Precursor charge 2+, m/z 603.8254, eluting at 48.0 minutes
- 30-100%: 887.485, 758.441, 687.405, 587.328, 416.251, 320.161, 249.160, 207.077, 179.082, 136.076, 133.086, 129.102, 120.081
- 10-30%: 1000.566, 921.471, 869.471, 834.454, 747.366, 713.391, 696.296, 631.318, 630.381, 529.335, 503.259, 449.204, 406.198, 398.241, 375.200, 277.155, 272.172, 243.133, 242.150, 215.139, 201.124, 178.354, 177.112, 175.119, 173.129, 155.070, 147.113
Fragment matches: y1-H2O = 129.10; imm(Y) = 136.08; y1 = 147.11; a1 = 179.08; y2-NH3 = 201.12; b1 = 207.08; int. TL = 215.14; int. LE = 243.13; b2 = 320.16; y4-H2O = 398.24; y4 = 416.25; b3 = 449.20; y5 = 529.34; y6 = 630.38; y7 = 687.41; y8 = 758.44; y9-H2O = 869.47; y9 = 887.49; y10 = 1000.57
Putative peptide: [+43.0058]-YLEAGTLPTAK
Estimated confidence: 85%
Also possible: another sequence or form [15%]
Elemental formula: C54H87N13O18; Calculated mass: 1205.6292 Da; Mass error: +5.8 ppm; Explained intensity: 64%; Bonds covered: 8 of 10; Residues the ladder does not order: P8-A10

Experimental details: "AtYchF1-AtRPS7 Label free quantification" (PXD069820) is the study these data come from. Sampled organism(s): Arabidopsis thaliana. Sample conditions: material: whole seedlings; time: 11 days old. Proteins were proteolysed with trypsin. Recorded with HCD fragmentation (instrument: Orbitrap Fusion Lumos).